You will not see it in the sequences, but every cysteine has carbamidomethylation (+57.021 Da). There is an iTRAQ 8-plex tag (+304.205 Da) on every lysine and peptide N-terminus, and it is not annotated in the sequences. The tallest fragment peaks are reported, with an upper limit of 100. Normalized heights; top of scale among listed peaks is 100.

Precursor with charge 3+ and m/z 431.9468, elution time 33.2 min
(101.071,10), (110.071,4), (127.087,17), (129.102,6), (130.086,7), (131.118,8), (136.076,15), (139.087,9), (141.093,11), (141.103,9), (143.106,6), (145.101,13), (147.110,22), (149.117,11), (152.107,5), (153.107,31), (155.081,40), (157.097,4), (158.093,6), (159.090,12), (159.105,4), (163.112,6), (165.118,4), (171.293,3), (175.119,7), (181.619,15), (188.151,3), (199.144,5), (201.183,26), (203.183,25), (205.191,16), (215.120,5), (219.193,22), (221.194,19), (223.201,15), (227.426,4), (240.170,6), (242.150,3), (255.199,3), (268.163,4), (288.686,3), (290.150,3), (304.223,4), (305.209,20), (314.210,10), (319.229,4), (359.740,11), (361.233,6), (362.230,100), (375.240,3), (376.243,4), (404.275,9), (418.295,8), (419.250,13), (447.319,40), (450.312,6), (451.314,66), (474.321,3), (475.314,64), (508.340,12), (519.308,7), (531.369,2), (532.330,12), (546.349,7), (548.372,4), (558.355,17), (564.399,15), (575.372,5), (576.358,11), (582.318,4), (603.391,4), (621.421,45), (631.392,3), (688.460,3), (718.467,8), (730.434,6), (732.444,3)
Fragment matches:
- 268.163: int PGL
- 305.209: cleaved tag
- 359.740: y4²⁺
- 362.230: b1
- 447.319: a2
- 451.314: y1
- 475.314: b2
- 548.372: a3
- 558.355: b3-H2O
- 564.399: y2
- 576.358: b3
- 621.421: y3
- 718.467: y4
- 730.434: b5
Possible sequences: {"GLTPGLK": 0.99}
Mods: only the fixed ones; Measured neutral mass: 1292.819 Da

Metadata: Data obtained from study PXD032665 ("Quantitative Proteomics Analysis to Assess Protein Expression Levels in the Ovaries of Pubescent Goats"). Sample organism: Capra hircus. Experimental condition: strain: Anhui white goat; material: ovary; itraq mix: prepubertal and pubertal ovaries. Proteins were digested with trypsin. Data acquired on Q Exactive HF.